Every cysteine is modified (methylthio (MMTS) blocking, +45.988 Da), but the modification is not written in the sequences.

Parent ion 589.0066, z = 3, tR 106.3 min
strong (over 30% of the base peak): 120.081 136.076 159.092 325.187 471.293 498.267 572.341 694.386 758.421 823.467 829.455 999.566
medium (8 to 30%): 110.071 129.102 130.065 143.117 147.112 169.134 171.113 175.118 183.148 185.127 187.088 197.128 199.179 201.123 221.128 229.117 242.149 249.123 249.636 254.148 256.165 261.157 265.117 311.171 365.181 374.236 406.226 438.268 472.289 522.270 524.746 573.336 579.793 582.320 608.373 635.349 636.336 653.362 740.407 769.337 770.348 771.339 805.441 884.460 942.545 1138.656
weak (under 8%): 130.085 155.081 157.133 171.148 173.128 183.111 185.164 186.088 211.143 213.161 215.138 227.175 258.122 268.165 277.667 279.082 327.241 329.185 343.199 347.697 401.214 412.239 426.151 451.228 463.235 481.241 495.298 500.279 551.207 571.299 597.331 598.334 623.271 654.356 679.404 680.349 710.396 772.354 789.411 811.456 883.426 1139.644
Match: LSQPGVAIGLAWTPLGGK
Chance of being right: 0.99
Calculated mass: 1763.9934 Da
Share of listed intensity explained: 53%
Bond coverage: 13 of 17
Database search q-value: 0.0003
Order not shown by the fragments: L1-S2, P4-V6
Fragment ions:
y1-H2O: 129.102
y1-NH3: 130.085
int. VA-CO: 143.117
y1: 147.112
int. PG: 155.081
int. AI-CO: 157.133
immonium W: 159.092
int. VA: 171.113
a2: 173.128
b2-H2O: 183.111
int. PL-CO: 183.148
int. AI: 185.127
b2: 201.123
int. PL: 211.143
int. AIG: 242.149
int. PGV: 254.148
int. AW: 258.122
y3: 261.157
int. PLG: 268.165
y6-H2O++: 277.667
b3-H2O: 311.171
int. PGVA: 325.187
b3: 329.185
y4: 374.236
y8-H2O++: 406.226
int. PGVAI: 438.268
y5: 471.293
y10++: 500.279
y6: 572.341
b6: 582.320
b7-H2O: 635.349
b7-NH3: 636.336
b7: 653.362
y15-NH3++: 710.396
y7-H2O: 740.407
y7: 758.421
b9-H2O: 805.441
y8-H2O: 811.456
b9: 823.467
y8: 829.455
y9: 942.545
y10: 999.566

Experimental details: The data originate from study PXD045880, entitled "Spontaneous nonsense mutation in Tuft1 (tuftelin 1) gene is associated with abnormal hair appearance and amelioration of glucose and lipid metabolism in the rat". Sample organism: Rattus norvegicus. The study asks how a spontaneous nonsense mutation in the Tuft1 gene, found in the BXH6 recombinant inbred rat strain, affects glucose and lipid metabolism. Liver proteomes of four wild-type and four Tuft1 mutant BXH6 rats were compared by label-free DDA proteomics. Recorded for this sample: strain: BXH6 recombinant inbred; material: liver; genotype: wild type. The digestion used trypsin. Tandem mass spectra were obtained on Orbitrap Exploris 480 by means of HCD fragmentation.